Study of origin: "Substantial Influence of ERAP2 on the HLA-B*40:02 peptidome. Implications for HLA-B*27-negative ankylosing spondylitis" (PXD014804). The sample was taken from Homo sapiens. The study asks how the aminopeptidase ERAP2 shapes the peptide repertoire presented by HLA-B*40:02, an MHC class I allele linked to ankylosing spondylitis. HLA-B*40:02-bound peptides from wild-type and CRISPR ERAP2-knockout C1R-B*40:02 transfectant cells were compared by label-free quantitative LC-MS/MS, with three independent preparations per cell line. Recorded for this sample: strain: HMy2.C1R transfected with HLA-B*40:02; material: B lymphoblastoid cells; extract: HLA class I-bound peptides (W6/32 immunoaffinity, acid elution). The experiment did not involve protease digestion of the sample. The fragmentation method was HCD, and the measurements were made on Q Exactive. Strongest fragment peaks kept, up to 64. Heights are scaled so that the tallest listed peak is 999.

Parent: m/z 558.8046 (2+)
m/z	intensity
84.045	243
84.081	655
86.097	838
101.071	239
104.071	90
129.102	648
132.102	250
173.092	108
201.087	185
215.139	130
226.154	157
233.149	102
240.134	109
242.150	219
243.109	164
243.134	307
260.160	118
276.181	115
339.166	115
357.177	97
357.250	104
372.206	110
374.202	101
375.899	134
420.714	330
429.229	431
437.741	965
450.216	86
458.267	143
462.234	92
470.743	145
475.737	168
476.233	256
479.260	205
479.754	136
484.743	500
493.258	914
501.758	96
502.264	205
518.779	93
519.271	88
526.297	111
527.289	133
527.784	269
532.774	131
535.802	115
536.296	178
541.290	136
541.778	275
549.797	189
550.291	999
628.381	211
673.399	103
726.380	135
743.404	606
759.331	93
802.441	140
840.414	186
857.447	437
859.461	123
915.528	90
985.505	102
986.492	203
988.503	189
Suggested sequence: KERTLDNQL, probability 99%
PTMs: none
Mass error: +1.0 ppm
Matched intensity: 58%
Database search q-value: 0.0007
Protein's organism: Homo sapiens
Precursor neutral mass: 1115.595 Da
Order not fixed by the main ion series: R3-L5
Marked peaks:
- 84.045: immonium E-H2O
- 84.081: immonium K-NH3
- 86.097: immonium L/I
- 101.071: immonium Q
- 132.102: y1
- 215.139: int(TL)
- 240.134: b2-H2O
- 242.150: y2-H2O
- 243.109: int(NQ)
- 243.134: y2-NH3
- 260.160: y2
- 357.177: y3-NH3
- 372.206: b6^2
- 374.202: y3
- 420.714: b7-NH3^2
- 429.229: b7^2
- 484.743: b8-NH3^2
- 493.258: b8^2
- 549.797: precursor-H2O^2
- 550.291: precursor-NH3^2
- 628.381: b5
- 726.380: b6-NH3
- 743.404: b6
- 840.414: b7-NH3
- 857.447: b7
- 859.461: y7
- 985.505: b8
- 988.503: y8